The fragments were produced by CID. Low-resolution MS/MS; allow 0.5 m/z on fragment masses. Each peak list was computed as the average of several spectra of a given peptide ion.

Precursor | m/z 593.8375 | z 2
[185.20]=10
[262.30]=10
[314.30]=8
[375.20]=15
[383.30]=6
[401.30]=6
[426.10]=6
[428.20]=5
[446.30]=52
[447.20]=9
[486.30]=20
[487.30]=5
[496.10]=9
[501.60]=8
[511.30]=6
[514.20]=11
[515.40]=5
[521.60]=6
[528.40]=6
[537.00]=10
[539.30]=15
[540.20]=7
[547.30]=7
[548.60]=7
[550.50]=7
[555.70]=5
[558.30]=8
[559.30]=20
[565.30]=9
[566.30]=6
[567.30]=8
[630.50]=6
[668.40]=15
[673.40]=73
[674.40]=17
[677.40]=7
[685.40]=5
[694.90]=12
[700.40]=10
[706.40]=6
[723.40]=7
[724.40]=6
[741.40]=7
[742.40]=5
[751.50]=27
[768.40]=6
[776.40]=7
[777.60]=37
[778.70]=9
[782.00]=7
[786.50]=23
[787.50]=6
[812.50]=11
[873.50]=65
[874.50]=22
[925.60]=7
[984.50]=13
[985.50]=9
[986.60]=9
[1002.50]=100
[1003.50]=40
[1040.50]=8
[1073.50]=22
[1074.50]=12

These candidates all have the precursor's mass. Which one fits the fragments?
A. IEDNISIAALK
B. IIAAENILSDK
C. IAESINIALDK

The answer is IAESINIALDK, option C. b and y ions matched to peaks: 4 for A, 5 for B and 19 for C.

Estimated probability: 0.99
Annotation: {"185.20": "b2", "262.30": "y2", "314.30": "b3", "375.20": "y3", "383.30": "b4-18", "401.30": "b4", "446.30": "y4", "447.20": "y4 13C", "486.30": "a5", "514.20": "b5", "559.30": "y5", "673.40": "y6", "674.40": "y6 13C", "723.40": "b7-18", "741.40": "b7", "768.40": "y7-18", "786.50": "y7", "787.50": "y7 13C", "812.50": "b8", "873.50": "y8", "874.50": "y8 13C", "925.60": "b9", "984.50": "y9-18", "1002.50": "y9", "1003.50": "y9 13C", "1040.50": "b10", "1073.50": "y10", "1074.50": "y10 13C"}